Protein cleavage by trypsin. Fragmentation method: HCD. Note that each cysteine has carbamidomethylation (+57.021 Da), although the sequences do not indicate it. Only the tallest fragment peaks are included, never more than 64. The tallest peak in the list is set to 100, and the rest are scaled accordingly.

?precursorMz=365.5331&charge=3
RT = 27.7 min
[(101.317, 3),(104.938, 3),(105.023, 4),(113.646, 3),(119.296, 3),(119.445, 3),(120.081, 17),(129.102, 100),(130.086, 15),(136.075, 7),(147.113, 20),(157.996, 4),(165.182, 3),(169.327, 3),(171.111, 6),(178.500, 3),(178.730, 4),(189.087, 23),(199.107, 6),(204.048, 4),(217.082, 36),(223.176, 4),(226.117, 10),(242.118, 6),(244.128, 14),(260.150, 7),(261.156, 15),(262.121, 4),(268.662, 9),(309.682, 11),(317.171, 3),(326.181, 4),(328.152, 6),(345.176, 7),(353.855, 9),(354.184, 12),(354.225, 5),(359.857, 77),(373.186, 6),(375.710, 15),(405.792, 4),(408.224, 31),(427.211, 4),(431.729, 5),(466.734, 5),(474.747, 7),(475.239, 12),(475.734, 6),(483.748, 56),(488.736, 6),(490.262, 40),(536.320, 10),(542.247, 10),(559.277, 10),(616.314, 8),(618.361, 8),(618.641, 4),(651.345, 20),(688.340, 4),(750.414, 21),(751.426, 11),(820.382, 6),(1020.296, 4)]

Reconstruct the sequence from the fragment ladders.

The precursor is at m/z 365.5331, its charge is 3+, and its neutral mass is 1093.577 Da.

y ions, from the C-terminus, starting at water plus a proton (19.018):
y1 147.113: +128.095 = K
y2 261.156: +114.043 = N
y3 408.224: +147.068 = F
y4 536.320: +128.096 = K
y5 651.345: +115.025 = D
y6 750.414: +99.069 = V
Delta (MH+ - last y): 344.17 = a stretch of undetermined residues

In the b series, reading runs from the N-terminus and begins at a proton (1.007):
b? 345.176: +344.169 = a stretch of undetermined residues
b? 559.277: +214.101 = a gap consistent with D + V

Sequence with mass gaps: [gap 344.169]VDKFNK.

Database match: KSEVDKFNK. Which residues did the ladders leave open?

- KSE: calculated 344.170, observed 344.169
The whole peptide comes to 1093.577 Da, against 1093.577 measured.

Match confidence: 0.99
Fragment annotation: 120.081 (imm F) | 129.102 (y1-H2O) | 130.086 (y1-NH3) | 147.113 (y1) | 189.087 (internal SE-CO) | 199.107 (b2-NH3) | 217.082 (internal SE) | 244.128 (y2-NH3) | 260.150 (y4-NH3^2) | 261.156 (y2) | 262.121 (internal FN) | 268.662 (y4^2) | 317.171 (y5-H2O^2) | 326.181 (y5^2) | 328.152 (b3-NH3) | 345.176 (b3) | 359.857 (precursor-NH3^3) | 375.710 (y6^2) | 408.224 (y3) | 474.747 (b8^2) | 475.239 (y8-NH3^2) | 483.748 (y8^2) | 490.262 (internal VDKF) | 536.320 (y4) | 542.247 (b5-NH3) | 559.277 (b5) | 651.345 (y5) | 750.414 (y6)